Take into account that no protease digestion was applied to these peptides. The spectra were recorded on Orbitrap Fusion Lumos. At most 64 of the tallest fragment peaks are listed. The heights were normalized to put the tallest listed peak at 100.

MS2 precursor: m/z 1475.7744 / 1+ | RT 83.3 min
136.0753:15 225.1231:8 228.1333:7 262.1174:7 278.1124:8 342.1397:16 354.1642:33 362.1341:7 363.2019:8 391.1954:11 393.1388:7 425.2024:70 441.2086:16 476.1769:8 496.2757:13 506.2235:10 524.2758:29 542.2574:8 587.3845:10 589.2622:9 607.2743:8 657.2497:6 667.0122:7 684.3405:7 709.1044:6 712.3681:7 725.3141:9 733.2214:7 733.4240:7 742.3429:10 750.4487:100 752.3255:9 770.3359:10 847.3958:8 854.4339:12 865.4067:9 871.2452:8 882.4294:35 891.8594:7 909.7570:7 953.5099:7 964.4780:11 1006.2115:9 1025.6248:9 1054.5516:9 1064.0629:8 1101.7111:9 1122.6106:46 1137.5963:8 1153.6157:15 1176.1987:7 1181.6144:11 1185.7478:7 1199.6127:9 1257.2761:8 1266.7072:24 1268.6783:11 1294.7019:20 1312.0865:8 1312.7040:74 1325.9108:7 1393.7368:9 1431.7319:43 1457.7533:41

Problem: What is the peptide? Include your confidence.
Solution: {"(-17.03)-QLEAVSDRVTVLY": 0.99}

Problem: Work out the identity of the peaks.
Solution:
mz,ion
136.0753,imm(Y)
225.1231,b_2
354.1642,b_3
425.2024,b_4
496.2757,a_5
524.2758,b_5
733.4240,y_6-NH3
750.4487,y_6
854.4339,a_8
865.4067,b_8-NH3
882.4294,b_8
964.4780,b_9-NH3
1122.6106,y_10
1153.6157,a_11
1181.6144,b_11
1266.7072,a_12
1294.7019,b_12
1457.7533,precursor-H2O

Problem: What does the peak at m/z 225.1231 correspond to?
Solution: Peak m/z 225.1231 -> b_2: the first 2 residues (QL), charge 1+.

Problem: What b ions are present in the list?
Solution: b2, b3, b4, b5, b8, b11 and b12.

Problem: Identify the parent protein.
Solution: Ubiquinone biosynthesis monooxygenase COQ6, mitochondrial (COQ6, Q9Y2Z9), residues 155 to 167.

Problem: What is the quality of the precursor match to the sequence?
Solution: Error in ppm: +0.2 (calculated m/z 1475.7740).